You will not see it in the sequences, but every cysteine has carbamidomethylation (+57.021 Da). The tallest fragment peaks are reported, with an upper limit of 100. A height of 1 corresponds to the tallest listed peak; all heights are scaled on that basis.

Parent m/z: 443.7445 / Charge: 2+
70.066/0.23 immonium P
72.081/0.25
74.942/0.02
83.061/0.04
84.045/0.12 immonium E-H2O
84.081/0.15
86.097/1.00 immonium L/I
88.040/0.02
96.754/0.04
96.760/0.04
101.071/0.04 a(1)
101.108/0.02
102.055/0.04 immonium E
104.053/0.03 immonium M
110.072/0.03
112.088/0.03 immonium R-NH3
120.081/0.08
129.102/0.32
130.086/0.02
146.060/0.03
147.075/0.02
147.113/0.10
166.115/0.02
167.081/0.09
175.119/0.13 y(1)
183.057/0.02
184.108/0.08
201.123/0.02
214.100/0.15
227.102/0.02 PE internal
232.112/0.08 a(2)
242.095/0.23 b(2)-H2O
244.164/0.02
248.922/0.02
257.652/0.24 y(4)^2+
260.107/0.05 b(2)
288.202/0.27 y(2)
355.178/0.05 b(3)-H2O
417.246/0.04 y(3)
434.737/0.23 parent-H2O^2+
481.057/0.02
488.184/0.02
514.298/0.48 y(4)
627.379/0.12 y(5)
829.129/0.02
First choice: QMLPEIR
Conf.: 99%
Formula: C38H67N11O11S | Theoretical neutral mass: 885.4742 Da | Precursor mass error: +0.3 ppm | Share of listed intensity explained: 67% | Source protein: V-type proton ATPase subunit E (TRIADDRAFT_63784, B3RT30) | Protein positions: 206-212 | Neutral mass: 885.474 Da

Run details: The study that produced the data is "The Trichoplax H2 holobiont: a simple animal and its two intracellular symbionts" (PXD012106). Taxonomy: Trichoplax sp. H2. The sample: material: whole animals. Peptides were generated by digestion with trypsin. Instrument used: Q Exactive. Fragmentation used: HCD.